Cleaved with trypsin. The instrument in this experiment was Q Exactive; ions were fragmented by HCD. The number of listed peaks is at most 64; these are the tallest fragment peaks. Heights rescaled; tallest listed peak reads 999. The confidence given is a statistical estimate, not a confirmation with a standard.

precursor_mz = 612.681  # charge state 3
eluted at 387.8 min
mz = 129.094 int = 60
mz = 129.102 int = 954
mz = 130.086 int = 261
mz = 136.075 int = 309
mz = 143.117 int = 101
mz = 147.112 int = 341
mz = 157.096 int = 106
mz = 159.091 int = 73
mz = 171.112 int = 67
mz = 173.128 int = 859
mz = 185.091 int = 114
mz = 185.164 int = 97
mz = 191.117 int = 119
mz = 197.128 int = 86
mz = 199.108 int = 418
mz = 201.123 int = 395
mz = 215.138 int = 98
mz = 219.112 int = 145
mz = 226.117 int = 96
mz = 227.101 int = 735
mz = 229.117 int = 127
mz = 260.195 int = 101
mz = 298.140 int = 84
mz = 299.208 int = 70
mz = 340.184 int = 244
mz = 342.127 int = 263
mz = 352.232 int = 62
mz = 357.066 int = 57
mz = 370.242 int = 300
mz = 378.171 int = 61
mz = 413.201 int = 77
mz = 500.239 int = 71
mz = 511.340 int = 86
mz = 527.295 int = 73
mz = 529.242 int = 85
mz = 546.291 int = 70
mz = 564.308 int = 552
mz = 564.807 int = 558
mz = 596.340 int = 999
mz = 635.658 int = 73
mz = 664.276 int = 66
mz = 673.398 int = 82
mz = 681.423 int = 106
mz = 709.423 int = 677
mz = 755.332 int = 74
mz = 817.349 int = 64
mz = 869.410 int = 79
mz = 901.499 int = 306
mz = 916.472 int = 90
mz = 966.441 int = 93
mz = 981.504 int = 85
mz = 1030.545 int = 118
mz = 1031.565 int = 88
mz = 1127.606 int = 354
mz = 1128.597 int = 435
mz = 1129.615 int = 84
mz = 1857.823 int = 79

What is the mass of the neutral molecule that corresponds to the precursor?
By the relation M = (m/z − 1.00728) × 3, M is 1835.021 Da.

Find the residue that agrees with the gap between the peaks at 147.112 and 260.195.
The residue matching the gap of 113.083 is leucine or isoleucine (L/I), residue mass 113.084.

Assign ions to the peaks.
y1 +K (147.112); y2 +I (260.195); y5 +YHL (673.398); y7 +DL (901.499); y8 +E (1030.545); y9 +P (1127.606); y9^2 (564.308); b3 +KGL (299.208); b4 +A (370.242); b6 +PE (596.340); b7 +I (709.423); y1-H2O (129.102); y1-NH3 (130.086); b4-H2O (352.232); a7 (681.423); APE internal (298.140); PEI internal (340.184); PED internal (342.127); LYHL internal (527.295); PEDLYH internal (755.332); Imm-Y (136.075); y9^2 iso1 (564.807)

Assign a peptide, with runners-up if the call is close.
KGLAPEIPEDLYHLIK [99%]

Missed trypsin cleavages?
1 left uncut: after K1.

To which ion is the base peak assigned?
The peak at m/z 596.340 is assigned to b6, which represents the first 6 residues (KGLAPE), charge 1+.

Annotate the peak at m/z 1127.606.
What appears at m/z 1127.606 is y9, namely the last 9 residues (PEDLYHLIK), charge 1+.

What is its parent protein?
Small ribosomal subunit protein uS15 (TRIADDRAFT_36727, B3SBL0, Trichoplax adhaerens), residues 78 to 93.